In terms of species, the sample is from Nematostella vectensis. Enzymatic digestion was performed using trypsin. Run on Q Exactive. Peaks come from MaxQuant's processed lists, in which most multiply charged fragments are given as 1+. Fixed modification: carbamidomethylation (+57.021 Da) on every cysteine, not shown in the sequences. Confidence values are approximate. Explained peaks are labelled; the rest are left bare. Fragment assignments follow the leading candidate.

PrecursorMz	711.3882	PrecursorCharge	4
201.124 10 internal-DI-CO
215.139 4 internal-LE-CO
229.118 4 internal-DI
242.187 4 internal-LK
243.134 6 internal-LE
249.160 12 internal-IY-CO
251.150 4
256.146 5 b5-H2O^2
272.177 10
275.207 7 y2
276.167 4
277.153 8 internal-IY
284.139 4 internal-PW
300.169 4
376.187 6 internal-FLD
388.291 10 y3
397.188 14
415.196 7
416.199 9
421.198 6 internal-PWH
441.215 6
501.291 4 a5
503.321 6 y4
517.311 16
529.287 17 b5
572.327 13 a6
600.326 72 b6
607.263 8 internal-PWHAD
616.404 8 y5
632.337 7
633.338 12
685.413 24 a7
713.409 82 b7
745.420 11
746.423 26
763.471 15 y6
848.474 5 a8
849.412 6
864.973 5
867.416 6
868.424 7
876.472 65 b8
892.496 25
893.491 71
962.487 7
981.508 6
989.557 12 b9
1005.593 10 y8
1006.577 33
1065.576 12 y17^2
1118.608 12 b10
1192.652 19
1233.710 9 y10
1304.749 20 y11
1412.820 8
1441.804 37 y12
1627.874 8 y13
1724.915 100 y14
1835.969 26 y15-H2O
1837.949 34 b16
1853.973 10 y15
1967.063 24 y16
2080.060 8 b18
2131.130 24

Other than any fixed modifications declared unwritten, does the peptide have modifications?
No, nothing to report.

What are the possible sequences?
1. RPGAFAIYLEPWHADILEFLDLKK 99%

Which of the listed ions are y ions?
y2, y3, y4, y5, y6, y8, y10, y11, y12, y13, y14, y15, y16 and y17.

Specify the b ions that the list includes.
b5, b6, b7, b8, b9, b10, b16 and b18.

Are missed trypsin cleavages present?
The sequence shows 1: after K23.